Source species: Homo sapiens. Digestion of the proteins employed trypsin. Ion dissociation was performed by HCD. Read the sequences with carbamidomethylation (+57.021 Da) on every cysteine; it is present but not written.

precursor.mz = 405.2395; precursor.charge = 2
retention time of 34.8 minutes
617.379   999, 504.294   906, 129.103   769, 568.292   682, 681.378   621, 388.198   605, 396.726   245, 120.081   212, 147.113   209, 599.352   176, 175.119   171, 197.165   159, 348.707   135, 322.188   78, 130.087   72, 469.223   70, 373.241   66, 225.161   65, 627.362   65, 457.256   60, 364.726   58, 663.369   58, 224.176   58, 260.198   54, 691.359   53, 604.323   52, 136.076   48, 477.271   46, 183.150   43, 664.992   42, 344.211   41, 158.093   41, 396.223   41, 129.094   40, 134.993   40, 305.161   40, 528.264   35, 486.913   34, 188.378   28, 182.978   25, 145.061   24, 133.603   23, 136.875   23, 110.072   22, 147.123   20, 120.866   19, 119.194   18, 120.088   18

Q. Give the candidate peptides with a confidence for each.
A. KLVM[Oxidation]FR (confidence 99%)

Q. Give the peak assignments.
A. [(120.081, "imm F"), (158.093, "y1-NH3"), (175.119, "y1"), (224.176, "b2-H2O"), (225.161, "b2-NH3"), (305.161, "y2-NH3"), (322.188, "y2"), (373.241, "p-CH4SO++"), (396.726, "p-NH3++"), (469.223, "y3"), (504.294, "y4-CH4SO"), (568.292, "y4"), (617.379, "y5-CH4SO"), (681.378, "y5")]

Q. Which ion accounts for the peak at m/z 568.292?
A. m/z 568.292: y4, the last 4 residues (VMFR), charge 1+.